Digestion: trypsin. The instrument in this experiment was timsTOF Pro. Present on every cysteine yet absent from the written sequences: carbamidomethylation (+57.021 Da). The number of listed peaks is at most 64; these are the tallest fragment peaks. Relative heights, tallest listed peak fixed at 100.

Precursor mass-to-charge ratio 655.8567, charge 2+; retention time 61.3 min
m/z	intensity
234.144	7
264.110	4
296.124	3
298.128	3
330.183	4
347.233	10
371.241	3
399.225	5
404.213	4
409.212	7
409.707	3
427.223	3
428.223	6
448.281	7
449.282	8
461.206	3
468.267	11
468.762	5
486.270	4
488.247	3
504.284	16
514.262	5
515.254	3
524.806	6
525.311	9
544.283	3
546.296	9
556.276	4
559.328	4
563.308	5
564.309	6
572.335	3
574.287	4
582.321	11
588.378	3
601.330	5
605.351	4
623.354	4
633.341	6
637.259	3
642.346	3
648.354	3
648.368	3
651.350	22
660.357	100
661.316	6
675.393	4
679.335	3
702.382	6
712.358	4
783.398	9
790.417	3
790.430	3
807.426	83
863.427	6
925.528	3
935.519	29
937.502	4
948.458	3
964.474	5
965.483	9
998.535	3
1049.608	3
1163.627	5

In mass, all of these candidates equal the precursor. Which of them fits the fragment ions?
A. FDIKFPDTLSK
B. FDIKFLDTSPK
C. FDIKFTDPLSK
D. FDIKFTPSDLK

(A)

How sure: 99%
Fragment annotation: y6 (660.357); y7 (807.426); y8 (935.519); b5 (651.350); b4 (504.284); y10 2+ (582.321); y8 2+ (468.267); y3 (347.233); y2 (234.144); y4 (448.281); b5-H2O (633.341); y9 2+ (524.806); b7 (863.427); b8 (964.474); y5 (563.308); y10 (1163.627); b10-NH3 2+ (574.287); y7 2+ (404.213); b4-H2O (486.270); a5 (623.354); y6-H2O (642.346); PDTL internal (427.223); FPDT internal (461.206)